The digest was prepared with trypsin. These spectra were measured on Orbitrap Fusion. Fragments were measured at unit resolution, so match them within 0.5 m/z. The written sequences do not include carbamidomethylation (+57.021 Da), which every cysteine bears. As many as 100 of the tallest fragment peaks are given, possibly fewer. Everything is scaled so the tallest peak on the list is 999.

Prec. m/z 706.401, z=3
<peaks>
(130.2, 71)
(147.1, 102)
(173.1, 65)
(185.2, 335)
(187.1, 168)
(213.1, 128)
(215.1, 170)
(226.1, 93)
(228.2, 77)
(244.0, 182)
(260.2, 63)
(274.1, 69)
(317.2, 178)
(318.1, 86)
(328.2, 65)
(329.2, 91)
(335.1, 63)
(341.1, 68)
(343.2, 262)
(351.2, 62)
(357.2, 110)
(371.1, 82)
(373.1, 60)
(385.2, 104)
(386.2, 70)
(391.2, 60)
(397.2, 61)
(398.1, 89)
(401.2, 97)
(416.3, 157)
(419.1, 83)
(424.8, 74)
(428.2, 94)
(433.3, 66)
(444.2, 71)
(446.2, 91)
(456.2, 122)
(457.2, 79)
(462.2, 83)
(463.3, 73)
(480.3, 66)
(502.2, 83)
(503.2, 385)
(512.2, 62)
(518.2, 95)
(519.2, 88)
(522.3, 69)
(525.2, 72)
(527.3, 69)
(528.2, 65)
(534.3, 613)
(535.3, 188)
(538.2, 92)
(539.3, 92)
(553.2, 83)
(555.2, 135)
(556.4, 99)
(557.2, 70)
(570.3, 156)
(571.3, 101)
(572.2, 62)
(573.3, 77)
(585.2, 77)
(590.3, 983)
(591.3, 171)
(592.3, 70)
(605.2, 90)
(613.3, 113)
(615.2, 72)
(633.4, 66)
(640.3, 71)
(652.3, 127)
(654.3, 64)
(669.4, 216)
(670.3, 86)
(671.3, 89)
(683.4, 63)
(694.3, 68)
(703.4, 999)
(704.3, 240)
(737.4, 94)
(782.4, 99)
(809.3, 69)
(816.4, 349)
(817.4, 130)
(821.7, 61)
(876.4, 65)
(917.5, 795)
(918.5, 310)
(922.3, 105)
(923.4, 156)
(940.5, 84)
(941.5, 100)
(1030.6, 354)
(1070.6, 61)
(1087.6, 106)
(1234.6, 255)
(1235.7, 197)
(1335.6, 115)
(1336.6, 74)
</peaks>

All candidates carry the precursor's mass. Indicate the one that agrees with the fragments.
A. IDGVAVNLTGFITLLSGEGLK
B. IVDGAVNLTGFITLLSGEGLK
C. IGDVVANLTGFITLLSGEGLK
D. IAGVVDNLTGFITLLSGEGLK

The answer is B. The number of matched b and y ions is 20 for A, 22 for B, 20 for C and 20 for D.

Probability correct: 99%
Fragment annotation: y1 147.1; y2 260.2; y3 317.2; y4 446.2; y5 503.2; y6 590.3; y7 703.4; y8 816.4; y9 917.5; y10 1030.6; y12 1234.6; y13 1335.6; b2 213.1; b3 328.2; b4 385.2; b5 456.2; b6 555.2; b7 669.4; b8 782.4; b10 940.5; b11 1087.6; y6-NH3 573.3; b7-NH3 652.3; a2 185.2; a4 357.2; a6 527.3; y4-H2O or a5 428.2; y6 M+1 591.3; b7 M+1 670.3; y7 M+1 704.3; y8 M+1 817.4; y9 M+1 918.5; y12 M+1 1235.7; y13 M+1 1336.6